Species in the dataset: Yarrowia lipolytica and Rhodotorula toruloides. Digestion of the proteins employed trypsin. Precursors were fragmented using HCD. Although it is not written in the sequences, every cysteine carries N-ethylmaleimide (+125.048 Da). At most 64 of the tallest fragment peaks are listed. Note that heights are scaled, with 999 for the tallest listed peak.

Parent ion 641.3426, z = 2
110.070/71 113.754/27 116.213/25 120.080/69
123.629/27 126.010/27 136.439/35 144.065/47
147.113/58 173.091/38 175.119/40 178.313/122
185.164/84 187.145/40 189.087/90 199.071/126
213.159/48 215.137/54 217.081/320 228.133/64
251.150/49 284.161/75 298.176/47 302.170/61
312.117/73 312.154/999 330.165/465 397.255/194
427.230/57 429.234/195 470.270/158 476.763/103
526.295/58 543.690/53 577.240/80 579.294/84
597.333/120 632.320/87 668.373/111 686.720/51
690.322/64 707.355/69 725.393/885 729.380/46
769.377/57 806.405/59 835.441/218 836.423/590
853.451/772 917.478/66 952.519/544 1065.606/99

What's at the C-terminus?
Lysine (K)

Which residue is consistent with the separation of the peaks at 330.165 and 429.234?
The peaks are 99.069 apart, matching valine (V) with residue mass 99.068.

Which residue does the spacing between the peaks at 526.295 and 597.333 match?
The residue mass of alanine (A) is 71.037, which matches the gap of 71.038.

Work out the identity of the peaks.
110.07 is imm H, 147.11 is y1, 185.16 is internal LV-CO, 187.15 is internal TL-CO, 189.09 is a2, 199.07 is b2-H2O, 213.16 is internal LV, 215.14 is internal TL, 217.08 is b2, 228.13 is internal VQ, 251.15 is internal HL, 302.17 is a3, 312.15 is b3-H2O, 330.17 is b3, 397.26 is y3, 427.23 is y8++, 429.23 is b4, 476.76 is y9++, 526.30 is y4, 597.33 is y5, 668.37 is y6, 725.39 is y7, 835.44 is y8-H2O, 836.42 is y8-NH3, 853.45 is y8, 952.52 is y9, 1065.61 is y10

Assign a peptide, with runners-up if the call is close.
{"DTLVQGAAEHLK": "confident, 99%"}

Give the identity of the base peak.
The peak at m/z 312.154 belongs to b3-H2O, i.e. the first 3 residues (DTL), charge 1+ after loss of water.

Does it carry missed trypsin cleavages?
No, none.

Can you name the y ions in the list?
y1, y3, y4, y5, y6, y7, y8, y9 and y10.

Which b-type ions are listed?
b2, b3 and b4.